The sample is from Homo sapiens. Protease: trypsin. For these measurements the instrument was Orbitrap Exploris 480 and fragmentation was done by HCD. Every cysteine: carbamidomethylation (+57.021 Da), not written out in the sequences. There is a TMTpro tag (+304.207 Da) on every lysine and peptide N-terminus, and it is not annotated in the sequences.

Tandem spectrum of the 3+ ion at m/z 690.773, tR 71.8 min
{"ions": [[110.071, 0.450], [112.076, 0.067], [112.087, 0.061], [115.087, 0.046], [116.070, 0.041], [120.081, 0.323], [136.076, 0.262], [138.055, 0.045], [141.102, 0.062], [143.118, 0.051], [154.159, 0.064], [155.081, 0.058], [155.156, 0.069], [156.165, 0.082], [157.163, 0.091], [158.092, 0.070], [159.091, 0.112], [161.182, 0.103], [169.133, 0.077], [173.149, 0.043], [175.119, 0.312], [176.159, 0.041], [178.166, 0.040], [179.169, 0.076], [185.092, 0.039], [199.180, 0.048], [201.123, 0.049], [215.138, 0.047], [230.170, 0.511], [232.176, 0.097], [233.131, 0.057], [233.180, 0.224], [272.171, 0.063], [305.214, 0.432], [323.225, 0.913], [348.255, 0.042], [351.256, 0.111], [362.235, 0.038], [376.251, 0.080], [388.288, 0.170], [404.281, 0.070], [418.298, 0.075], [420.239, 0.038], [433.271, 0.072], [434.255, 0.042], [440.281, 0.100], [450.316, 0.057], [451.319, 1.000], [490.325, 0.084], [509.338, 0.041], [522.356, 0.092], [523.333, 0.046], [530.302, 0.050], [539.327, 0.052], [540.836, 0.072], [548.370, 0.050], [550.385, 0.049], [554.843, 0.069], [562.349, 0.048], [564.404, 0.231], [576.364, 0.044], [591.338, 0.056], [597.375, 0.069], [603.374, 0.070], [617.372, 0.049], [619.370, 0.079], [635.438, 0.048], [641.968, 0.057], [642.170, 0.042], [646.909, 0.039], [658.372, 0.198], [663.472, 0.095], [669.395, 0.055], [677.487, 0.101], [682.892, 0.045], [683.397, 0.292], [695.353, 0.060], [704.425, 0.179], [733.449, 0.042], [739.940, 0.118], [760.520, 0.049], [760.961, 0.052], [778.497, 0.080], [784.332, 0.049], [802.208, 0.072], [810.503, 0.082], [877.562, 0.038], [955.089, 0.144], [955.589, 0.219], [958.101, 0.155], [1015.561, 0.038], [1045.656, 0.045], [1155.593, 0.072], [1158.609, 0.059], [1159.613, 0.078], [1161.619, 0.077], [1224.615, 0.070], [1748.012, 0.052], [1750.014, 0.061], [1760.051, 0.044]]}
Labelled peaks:
451.319: y(1) +K
550.385: y(2) +V
663.472: y(3) +L
778.497: y(4) +D
877.562: y(5) +V
362.235: b(1) +G
591.338: b(3) +TQ
540.836: b(5)(2+) +GK
597.375: b(6)(2+) +I
646.909: b(7)(2+) +V
704.425: b(8)(2+) +D
760.961: b(9)(2+) +L
810.503: b(10)(2+) +V
305.214: intact tag
Candidates:
1. GTQGKIVDLVK (99%)
Molecular formula: C75[13C]21H167N17[15N]6O25
Share of listed intensity explained: 20%
Protein: Alpha-1-antitrypsin (SERPINA1, P01009)
Residues: 188-198
Observed mass: 2069.297 Da
Residues the ladder does not order: T2-Q3, G4-K5